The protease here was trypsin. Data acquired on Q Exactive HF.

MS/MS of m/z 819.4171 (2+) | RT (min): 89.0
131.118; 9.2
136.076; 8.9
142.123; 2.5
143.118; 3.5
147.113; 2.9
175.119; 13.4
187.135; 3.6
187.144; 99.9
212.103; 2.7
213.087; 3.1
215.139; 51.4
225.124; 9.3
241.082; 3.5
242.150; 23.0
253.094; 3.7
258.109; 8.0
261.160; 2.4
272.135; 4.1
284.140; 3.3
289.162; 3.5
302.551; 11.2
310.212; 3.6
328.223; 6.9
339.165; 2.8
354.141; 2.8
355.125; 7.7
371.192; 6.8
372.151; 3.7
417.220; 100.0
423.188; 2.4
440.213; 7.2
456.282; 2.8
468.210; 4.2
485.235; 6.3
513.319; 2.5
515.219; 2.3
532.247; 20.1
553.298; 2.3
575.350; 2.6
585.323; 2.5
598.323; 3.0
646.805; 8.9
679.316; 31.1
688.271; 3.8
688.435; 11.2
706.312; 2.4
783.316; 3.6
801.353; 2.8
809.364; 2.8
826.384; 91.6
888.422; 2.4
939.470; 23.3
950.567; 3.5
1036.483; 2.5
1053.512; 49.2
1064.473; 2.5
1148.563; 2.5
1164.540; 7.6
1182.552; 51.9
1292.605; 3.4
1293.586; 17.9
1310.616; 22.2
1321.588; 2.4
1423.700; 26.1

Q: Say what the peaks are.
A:
- y4, 417.220
- a2, 187.144
- y7, 826.384
- y10, 1182.552
- b2, 215.139
- y9, 1053.512
- y6, 679.316
- y12, 1423.700
- y8, 939.470
- internal LQ, 242.150
- y11, 1310.616
- y5, 532.247
- y11-NH3, 1293.586
- y1, 175.119
- y11-H2O^2, 646.805
- internal QE, 258.109
- y10-H2O, 1164.540
- b3, 328.223
- internal LQE, 371.192
- internal LQEN, 485.235
- y2-NH3, 272.135
- internal QEN, 372.151
- b3-H2O, 310.212
- y2, 289.162
- y11-H2O, 1292.605
- b4, 456.282
- y7-NH3, 809.364
- internal QEN-H2O, 354.141
- y9-NH3, 1036.483
- b5, 585.323
- internal IF, 261.160
- y5-NH3, 515.219

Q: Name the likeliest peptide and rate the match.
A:
1. TILQENIFFDGANR - 0.99

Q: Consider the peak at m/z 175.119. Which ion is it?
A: That's y1 at m/z 175.119, in other words the last residue (R), charge 1+.